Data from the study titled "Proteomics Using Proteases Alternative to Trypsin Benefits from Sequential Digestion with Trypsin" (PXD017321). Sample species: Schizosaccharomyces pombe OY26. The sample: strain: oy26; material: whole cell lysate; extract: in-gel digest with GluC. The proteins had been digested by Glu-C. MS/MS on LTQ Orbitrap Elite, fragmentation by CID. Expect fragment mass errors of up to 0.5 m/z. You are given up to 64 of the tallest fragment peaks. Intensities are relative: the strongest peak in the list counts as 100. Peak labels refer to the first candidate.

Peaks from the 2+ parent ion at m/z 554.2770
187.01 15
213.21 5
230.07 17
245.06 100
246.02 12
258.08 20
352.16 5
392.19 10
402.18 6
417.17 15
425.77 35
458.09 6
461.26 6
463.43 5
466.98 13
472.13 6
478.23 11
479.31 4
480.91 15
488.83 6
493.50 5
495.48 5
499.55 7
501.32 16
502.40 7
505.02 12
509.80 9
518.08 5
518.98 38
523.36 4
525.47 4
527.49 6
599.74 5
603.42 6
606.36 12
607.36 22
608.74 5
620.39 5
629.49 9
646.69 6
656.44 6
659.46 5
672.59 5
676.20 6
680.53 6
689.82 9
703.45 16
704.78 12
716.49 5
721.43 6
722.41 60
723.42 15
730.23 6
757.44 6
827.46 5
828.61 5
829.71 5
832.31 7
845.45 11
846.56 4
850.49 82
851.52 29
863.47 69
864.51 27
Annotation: 230.07 is a2 | 245.06 is y2 | 258.08 is b2 | 392.19 is y3 | 425.77 is y7++ | 461.26 is y4-H2O | 480.91 is b8++ | 501.32 is b4 | 502.40 is b4 iso1 | 509.80 is y8-H2O++ | 518.98 is y8++ | 607.36 is y5 | 629.49 is b5 | 716.49 is b6 | 722.41 is y6 | 723.42 is y6 iso1 | 845.45 is b7-H2O | 850.49 is y7 | 851.52 is y7 iso1 | 863.47 is b7 | 864.51 is b7 iso1
Best candidate: AWKDKSFPE
Probability: 0.99
Mods: none; Monoisotopic mass: 1106.5397 Da; Precursor mass error: -0.2 ppm; Cleavages seen: 8 of 8; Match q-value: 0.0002; Organism: Schizosaccharomyces pombe; Order taken from the database: none